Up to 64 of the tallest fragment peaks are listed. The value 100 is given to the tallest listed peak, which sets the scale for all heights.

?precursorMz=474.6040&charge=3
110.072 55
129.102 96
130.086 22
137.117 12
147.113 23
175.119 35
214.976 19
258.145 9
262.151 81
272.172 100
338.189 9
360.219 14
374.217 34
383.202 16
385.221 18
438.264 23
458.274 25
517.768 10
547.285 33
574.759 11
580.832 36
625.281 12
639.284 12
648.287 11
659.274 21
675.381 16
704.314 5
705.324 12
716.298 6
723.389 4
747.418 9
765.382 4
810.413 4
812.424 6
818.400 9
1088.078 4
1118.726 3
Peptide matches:
* RLDKPHKGLDSR (confident, 99%)
PTMs: none
Calculated mass: 1420.7899 Da
Precursor mass error: +0.2 ppm
Backbone bonds with an ion: 5 of 11
Protein: Zinc finger MYM-type protein 4 (Zmym4, A2A791)
Residues: 182-193
Measured neutral mass: 1420.790 Da
Ions assigned: 110.07 imm H; 175.12 y1; 262.15 y2; 338.19 y6 2+; 374.22 b6 2+; 385.22 b3; 438.26 b7 2+; 547.29 y5; 580.83 b10 2+; 675.38 y6; 747.42 b6

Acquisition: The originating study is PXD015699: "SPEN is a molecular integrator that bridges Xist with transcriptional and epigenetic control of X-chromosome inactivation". Sample species: Mus musculus. Sample details: material: nuclear extract; extract: GFP-trap immunoprecipitate. The protease here was trypsin. The fragmentation method was HCD, and the measurements were made on Q Exactive HF-X.